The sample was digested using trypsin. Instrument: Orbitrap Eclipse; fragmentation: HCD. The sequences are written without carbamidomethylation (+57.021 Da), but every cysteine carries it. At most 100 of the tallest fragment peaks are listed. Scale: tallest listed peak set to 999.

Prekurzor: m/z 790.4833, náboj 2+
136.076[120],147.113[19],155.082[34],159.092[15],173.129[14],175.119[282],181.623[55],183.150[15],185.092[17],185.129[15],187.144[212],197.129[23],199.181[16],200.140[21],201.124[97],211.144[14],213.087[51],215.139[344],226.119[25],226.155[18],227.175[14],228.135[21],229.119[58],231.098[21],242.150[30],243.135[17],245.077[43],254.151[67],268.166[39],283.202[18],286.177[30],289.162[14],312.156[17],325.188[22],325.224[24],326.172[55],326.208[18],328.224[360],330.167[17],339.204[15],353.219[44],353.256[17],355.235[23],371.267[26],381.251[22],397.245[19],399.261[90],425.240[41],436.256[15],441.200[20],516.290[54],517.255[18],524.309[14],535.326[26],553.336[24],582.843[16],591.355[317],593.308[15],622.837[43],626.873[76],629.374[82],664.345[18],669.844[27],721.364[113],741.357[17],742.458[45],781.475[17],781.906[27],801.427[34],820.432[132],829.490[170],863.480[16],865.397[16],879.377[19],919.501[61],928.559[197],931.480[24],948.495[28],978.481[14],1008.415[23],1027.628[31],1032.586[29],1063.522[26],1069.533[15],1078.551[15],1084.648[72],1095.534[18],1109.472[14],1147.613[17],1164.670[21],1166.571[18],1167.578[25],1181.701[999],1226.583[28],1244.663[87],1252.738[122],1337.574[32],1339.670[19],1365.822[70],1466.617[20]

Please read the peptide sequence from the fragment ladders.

The precursor at m/z 790.4833 with charge 2+ has a neutral mass of 1578.952 Da.

The y ions, taken from the C-terminus, build up from water plus a proton (19.018):
y1 175.119: +156.101 = R
y2 289.162: +114.043 = N
y4 516.290: +227.128 = a mass that would fit A + R, or L/I + N, or Q + V
y5 629.374: +113.084 = L/I
y6 742.458: +113.084 = L/I
y7 829.490: +87.032 = S
y8 928.559: +99.069 = V
y9 1027.628: +99.069 = V
y10 1084.648: +57.020 = G
y11 1181.701: +97.053 = P
y12 1252.738: +71.037 = A
y13 1365.822: +113.084 = L/I
End of the y ladder to MH+: 214.14 = a mass that would fit L/I + T

b ions: N-terminus first, starting mass one proton (1.007):
b2 215.139: +214.132 = a mass that would fit L/I + T
b3 328.224: +113.085 = L/I
b4 399.261: +71.037 = A
b6 553.336: +154.075 = a mass that would fit G + P

Reading, N- to C-terminus: [gap 214.132]LAPGVVSLL[gap 227.128]NR (unresolved stretches are given as masses). L stands for leucine or isoleucine, which have the same mass.

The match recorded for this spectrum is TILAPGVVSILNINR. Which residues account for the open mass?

Gap 214.132 -> TI (214.132)
Gap 227.128 -> NI (227.127)
Whole peptide: calculated 1578.946 Da, measured 1578.952.

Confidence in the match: 0.99
Peak assignments: {"1181.701": "y11", "328.224": "b3", "215.139": "b2", "591.355": "y11(2+)", "175.119": "y1", "187.144": "a2", "928.559": "y8", "829.490": "y7", "1252.738": "y12", "201.124": "int SI", "399.261": "b4", "629.374": "y5", "626.873": "y12(2+)", "1084.648": "y10", "1365.822": "y13", "254.151": "int PGV", "516.290": "y4", "742.458": "y6", "353.219": "int PGVV", "268.166": "int VVS-H2O", "155.082": "int PG", "1027.628": "y9", "286.177": "int VVS", "371.267": "a4", "535.326": "b6-H2O", "226.119": "int APG", "553.336": "b6", "197.129": "b2-H2O", "325.188": "int APGV", "381.251": "b4-H2O", "200.140": "int LN-CO", "228.135": "int LN", "1164.670": "y11-NH3", "781.475": "precursor-H2O(2+)", "199.181": "int IL-CO", "582.843": "y11-NH3(2+)", "339.204": "int LAPG", "185.129": "int LA", "289.162": "y2", "173.129": "int SI-CO", "227.175": "int IL"}